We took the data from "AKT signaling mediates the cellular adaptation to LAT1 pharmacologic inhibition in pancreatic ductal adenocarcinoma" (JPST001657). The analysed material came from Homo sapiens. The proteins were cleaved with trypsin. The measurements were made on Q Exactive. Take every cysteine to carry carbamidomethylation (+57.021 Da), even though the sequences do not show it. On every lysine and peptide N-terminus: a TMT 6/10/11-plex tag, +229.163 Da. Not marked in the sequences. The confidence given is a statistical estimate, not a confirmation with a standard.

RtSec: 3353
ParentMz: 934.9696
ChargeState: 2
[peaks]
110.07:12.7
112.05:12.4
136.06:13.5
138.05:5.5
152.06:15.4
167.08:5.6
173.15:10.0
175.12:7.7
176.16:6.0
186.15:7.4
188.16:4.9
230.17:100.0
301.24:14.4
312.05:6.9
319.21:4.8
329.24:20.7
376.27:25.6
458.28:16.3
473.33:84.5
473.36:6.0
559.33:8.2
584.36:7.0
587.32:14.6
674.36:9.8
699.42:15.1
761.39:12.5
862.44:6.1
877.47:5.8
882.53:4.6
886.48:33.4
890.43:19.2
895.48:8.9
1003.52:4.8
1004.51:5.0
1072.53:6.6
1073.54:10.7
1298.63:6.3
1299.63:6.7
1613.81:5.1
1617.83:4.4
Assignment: VEESSEIS[+79.9663]PEPK, very high
Error: +1.3 ppm | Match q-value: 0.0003 | Source protein: Ubiquitin carboxyl-terminal hydrolase 1 (USP1, O94782) | Protein's organism: Homo sapiens | Order not fixed by the main ion series: P9-E10
Labelled peaks: {"230.17": "tag ion", "301.24": "a1", "329.24": "b1", "376.27": "y1", "458.28": "b2", "473.33": "y2", "559.33": "a3", "584.36": "y3-H2O", "587.32": "b3", "674.36": "b4", "699.42": "y4", "761.39": "b5", "862.44": "a6", "890.43": "b6", "1003.52": "b7", "1004.51": "b7 isotope", "1072.53": "b8-H3PO4", "1298.63": "b10-H3PO4", "1299.63": "b10-H3PO4 isotope"}